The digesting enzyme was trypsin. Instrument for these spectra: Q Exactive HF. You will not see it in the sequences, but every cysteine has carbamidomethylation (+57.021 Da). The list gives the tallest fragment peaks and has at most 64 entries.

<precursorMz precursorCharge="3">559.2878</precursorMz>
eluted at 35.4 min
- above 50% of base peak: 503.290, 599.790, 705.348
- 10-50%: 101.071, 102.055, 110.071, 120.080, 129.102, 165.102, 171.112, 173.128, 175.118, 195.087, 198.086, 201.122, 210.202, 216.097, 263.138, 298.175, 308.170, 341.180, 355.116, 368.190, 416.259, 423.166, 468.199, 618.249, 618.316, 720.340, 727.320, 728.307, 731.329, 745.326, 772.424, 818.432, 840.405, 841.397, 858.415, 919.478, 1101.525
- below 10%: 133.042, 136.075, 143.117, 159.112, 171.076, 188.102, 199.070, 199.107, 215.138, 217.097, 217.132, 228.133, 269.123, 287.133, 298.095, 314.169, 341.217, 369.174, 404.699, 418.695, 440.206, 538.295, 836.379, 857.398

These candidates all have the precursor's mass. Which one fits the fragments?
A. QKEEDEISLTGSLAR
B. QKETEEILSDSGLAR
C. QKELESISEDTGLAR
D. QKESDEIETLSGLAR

Candidate B. Matches (b and y ions) = 2 for A, 8 for B, 2 for C and 3 for D.

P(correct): 0.99
Explained peaks:
101.071 → a(1)+
102.055 → Imm-E
120.080 → b(2)-H2O++
143.117 → GL-CO internal
171.112 → GL internal
173.128 → LS-CO internal
175.118 → y(1)+
201.122 → LS internal
368.190 → b(3)-H2O+
369.174 → b(3)-NH3+
416.259 → y(4)+
503.290 → y(5)+
618.316 → y(6)+
705.348 → y(7)+
727.320 → b(6)-H2O+
728.307 → b(6)-NH3+
745.326 → b(6)+
818.432 → y(8)+
840.405 → b(7)-H2O+
858.415 → b(7)+